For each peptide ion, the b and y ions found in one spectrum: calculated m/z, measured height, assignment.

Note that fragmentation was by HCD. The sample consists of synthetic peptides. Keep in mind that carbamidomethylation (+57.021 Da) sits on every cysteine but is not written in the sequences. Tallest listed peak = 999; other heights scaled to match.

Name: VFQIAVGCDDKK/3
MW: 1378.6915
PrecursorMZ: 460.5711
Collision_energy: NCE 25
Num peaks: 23
138.108 24 y2++
147.113 67 y1
247.144 445 b2
275.208 187 y2
333.150 18 y5++
361.661 98 y6++
375.203 149 b3
390.235 42 y3
411.195 155 y7++
446.713 244 y8++
488.287 57 b4
503.255 468 y9++
505.262 48 y4
559.324 81 b5
567.285 723 y10++
640.819 999 y11++
658.392 20 b6
665.292 67 y5
722.314 635 y6
821.382 264 y7
892.419 432 y8
1005.503 174 y9
1133.562 7 y10

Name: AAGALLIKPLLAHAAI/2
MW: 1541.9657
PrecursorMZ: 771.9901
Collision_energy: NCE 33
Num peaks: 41
132.102 50 y1
143.081 153 b2
200.103 548 b3
203.139 33 y2
271.140 938 b4
274.176 25 y3
384.224 999 b5
403.250 10 y8++
411.235 375 y4
418.274 5 b9++
467.298 42 y9++
474.816 7 b10++
482.272 143 y5
497.308 915 b6
523.840 11 y10++
531.358 11 b11++
566.876 14 b12++
580.382 40 y11++
595.356 60 y6
610.392 258 b7
635.406 535 b13++
636.924 56 y12++
670.924 412 b14++
672.442 15 y13++
700.953 36 y14++
706.443 211 b15++
708.440 22 y7
736.472 15 y15++
738.487 37 b8
805.493 384 y8
835.540 15 b9
933.588 336 y9
948.624 38 b10
1046.672 245 y10
1061.708 68 b11
1132.745 399 b12
1159.756 182 y11
1269.804 27 b13
1272.840 72 y12
1343.877 6 y13
1400.899 16 y14

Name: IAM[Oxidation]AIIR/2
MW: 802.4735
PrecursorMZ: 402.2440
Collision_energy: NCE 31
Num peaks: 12
175.119 262 y1
185.128 376 b2
288.203 182 y2
310.183 123 y5++
332.164 100 b3
345.702 100 y6++
401.287 253 y3
403.201 48 b4
472.324 999 y4
516.285 18 b5
619.360 730 y5
690.397 811 y6

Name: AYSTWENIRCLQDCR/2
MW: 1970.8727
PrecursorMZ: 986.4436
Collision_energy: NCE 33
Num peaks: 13
175.119 58 y1
235.108 48 b2
335.150 999 y2
617.793 93 y9++
691.319 27 y5
775.354 37 y11++
851.350 69 y6
852.352 22 b7
869.393 35 y13++
965.436 29 b8
1121.537 33 b9
1522.711 30 b12
1637.738 576 b13

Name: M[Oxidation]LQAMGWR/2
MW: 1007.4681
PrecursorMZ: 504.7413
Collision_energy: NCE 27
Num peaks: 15
175.119 85 y1
261.127 269 b2
275.134 6 y4++
361.198 44 y2
374.682 34 y6++
389.185 259 b3
418.220 320 y3
431.224 13 y7++
460.222 92 b4
549.260 285 y4
591.263 22 b5
620.297 715 y5
748.356 999 y6
834.364 4 b7
861.440 138 y7

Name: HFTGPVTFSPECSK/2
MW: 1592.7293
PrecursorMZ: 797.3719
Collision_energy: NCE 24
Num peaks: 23
234.145 62 y2
285.135 879 b2
386.182 111 b3
394.175 40 y3
443.204 79 b4
523.218 33 y4
604.784 48 y11++
620.271 179 y5
639.325 68 b6
707.303 136 y6
728.842 150 y13++
740.373 29 b7
854.371 86 y7
887.441 90 b8
955.419 124 y8
974.473 112 b9
1151.540 168 y10
1200.568 71 b11
1208.562 318 y11
1309.609 999 y12
1360.599 31 b12
1447.631 41 b13
1456.678 145 y13